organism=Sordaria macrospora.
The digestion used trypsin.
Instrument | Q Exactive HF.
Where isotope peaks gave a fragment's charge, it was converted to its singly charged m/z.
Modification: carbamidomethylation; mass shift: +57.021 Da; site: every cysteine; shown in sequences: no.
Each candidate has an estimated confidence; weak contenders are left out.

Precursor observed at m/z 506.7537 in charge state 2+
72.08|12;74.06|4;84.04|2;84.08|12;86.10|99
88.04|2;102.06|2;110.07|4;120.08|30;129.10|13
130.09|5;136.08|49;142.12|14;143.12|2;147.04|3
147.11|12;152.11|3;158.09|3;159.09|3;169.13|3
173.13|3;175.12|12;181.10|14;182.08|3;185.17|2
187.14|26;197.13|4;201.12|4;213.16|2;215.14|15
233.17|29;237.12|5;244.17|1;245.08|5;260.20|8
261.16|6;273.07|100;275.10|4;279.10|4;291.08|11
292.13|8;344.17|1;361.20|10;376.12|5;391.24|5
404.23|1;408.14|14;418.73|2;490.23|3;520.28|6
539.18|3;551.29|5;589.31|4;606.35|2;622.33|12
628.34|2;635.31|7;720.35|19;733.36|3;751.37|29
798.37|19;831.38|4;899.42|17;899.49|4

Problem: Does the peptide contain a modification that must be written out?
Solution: No modifications to list.

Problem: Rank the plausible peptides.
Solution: ITYDEMLK - almost certain

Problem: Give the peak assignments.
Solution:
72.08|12 ?;74.06|4 immonium T;84.04|2 immonium E-H2O;84.08|12 immonium K-NH3;86.10|99 immonium L/I
88.04|2 immonium D;102.06|2 immonium E;110.07|4 ?;120.08|30 ?;129.10|13 y1-H2O
130.09|5 y1-NH3;136.08|49 immonium Y;142.12|14 ?;143.12|2 ?;147.04|3 ?
147.11|12 y1;152.11|3 ?;158.09|3 ?;159.09|3 ?;169.13|3 ?
173.13|3 ?;175.12|12 ?;181.10|14 ?;182.08|3 ?;185.17|2 ?
187.14|26 a2;197.13|4 b2-H2O;201.12|4 ?;213.16|2 ?;215.14|15 b2
233.17|29 ?;237.12|5 ?;244.17|1 ?;245.08|5 ?;260.20|8 y2
261.16|6 ?;273.07|100 ?;275.10|4 ?;279.10|4 ?;291.08|11 ?
292.13|8 ?;344.17|1 ?;361.20|10 ?;376.12|5 internal DEM;391.24|5 ?
404.23|1 ?;408.14|14 internal YDE;418.73|2 ?;490.23|3 ?;520.28|6 y4
539.18|3 internal YDEM;551.29|5 ?;589.31|4 ?;606.35|2 ?;622.33|12 ?
628.34|2 ?;635.31|7 y5;720.35|19 ?;733.36|3 ?;751.37|29 ?
798.37|19 y6;831.38|4 ?;899.42|17 y7;899.49|4 ?

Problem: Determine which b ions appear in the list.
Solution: b2.

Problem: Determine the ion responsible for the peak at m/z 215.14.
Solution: It is b2 at m/z 215.14: the first 2 residues (IT), charge 1+.

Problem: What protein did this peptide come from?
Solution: Calcium-binding protein NCS-1 (SMACR_01765, A0A8S9A6N4), residues 116 to 123.

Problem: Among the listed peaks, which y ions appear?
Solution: y1, y2, y4, y5, y6 and y7.